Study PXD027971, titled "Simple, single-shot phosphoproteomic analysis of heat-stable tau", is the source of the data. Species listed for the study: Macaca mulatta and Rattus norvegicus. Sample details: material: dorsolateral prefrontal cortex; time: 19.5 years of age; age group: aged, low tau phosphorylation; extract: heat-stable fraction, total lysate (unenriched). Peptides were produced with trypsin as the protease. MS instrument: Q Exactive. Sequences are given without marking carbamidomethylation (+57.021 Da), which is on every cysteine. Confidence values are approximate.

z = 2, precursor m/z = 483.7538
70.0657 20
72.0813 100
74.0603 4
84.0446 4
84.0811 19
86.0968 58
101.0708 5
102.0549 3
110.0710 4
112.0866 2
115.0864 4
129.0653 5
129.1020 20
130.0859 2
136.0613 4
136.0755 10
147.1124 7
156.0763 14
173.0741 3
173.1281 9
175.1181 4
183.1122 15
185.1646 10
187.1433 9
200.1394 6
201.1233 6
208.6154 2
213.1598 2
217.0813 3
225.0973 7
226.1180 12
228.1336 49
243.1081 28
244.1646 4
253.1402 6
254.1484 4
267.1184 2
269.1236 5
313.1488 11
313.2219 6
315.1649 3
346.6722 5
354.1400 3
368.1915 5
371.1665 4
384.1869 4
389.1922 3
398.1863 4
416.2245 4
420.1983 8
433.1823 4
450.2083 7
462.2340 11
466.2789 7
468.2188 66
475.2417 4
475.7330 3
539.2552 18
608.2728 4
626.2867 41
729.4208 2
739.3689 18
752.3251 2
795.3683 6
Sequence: AGVISAPQSH
Match confidence: secure
Molecular formula: C41H67N13O14
Calculated monoisotopic mass: 965.4930 Da
Mass error: +0.0 ppm
Cleavages seen: 8 of 9
Termini: one end was not made by the enzyme
Ion assignments:
- immonium P, 70.0657
- immonium V, 72.0813
- immonium Q-NH3, 84.0446
- immonium L/I, 86.0968
- a2, 101.0708
- immonium H, 110.0710
- b2, 129.0653
- y1, 156.0763
- IS-CO internal, 173.1281
- IS-H2O internal, 183.1122
- VI-CO internal, 185.1646
- a3, 200.1394
- IS internal, 201.1233
- VI internal, 213.1598
- y2-H2O, 225.0973
- PQ internal, 226.1180
- b3, 228.1336
- y2, 243.1081
- PQS internal, 313.1488
- y3-NH3, 354.1400
- y3, 371.1665
- SAPQ internal, 384.1869
- y4-H2O, 450.2083
- y4, 468.2188
- precursor-NH3++, 475.2417
- y5, 539.2552
- y6-H2O, 608.2728
- y6, 626.2867
- y7, 739.3689